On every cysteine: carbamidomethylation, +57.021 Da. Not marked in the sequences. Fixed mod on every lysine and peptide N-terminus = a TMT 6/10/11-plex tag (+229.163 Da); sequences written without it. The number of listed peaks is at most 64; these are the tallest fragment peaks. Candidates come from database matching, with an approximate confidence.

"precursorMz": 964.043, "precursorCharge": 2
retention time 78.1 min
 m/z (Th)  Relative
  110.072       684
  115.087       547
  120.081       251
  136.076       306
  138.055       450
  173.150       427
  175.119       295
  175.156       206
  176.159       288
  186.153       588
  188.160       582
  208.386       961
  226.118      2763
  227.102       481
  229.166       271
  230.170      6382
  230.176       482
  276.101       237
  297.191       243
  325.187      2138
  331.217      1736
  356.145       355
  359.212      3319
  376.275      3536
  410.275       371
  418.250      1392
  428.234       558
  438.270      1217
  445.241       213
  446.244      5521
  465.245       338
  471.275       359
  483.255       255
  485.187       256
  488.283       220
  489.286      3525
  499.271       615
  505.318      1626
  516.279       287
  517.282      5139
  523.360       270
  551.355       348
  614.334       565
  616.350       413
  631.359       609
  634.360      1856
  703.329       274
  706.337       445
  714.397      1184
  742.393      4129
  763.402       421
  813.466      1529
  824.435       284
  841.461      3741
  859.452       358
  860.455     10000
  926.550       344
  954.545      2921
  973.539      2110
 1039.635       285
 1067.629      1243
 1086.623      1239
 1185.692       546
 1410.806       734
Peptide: ESAPQVLLPEEEK (99%)
Modified residues: only the fixed ones; Formula: C80[13C]8H145N17[15N]2O28; Bond coverage: 12 of 12
Peak identities: 860.455 = y(5), 230.170 = cleaved tag, 446.244 = b(2), 517.282 = b(3), 742.393 = b(5), 841.461 = b(6), 376.275 = y(1), 489.286 = a(3), 359.212 = b(1), 954.545 = b(7), 226.118 = internal PQ, 325.187 = internal PQV, 973.539 = y(6), 634.360 = y(3), 331.217 = a(1), 505.318 = y(2), 813.466 = a(6), 418.250 = a(2), 1067.629 = b(8), 1086.623 = y(7), 438.270 = internal PQVL, 714.397 = a(5), 1410.806 = y(10), 499.271 = b(3)-H2O, 614.334 = b(4), 428.234 = b(2)-H2O, 1185.692 = y(8), 227.102 = internal PE, 763.402 = y(4), 616.350 = y(3)-H2O, 356.145 = internal PEE, 551.355 = internal PQVLL, 926.550 = a(7), 1039.635 = a(8), 824.435 = b(6)-NH3, 485.187 = internal PEEE

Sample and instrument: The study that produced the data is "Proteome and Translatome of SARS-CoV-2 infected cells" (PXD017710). Organism(s): Homo sapiens. The sample: run type: fraction series; material: cells; fraction: 2. Proteins were proteolysed with trypsin. Instrument: Q Exactive HF (fragmentation by HCD).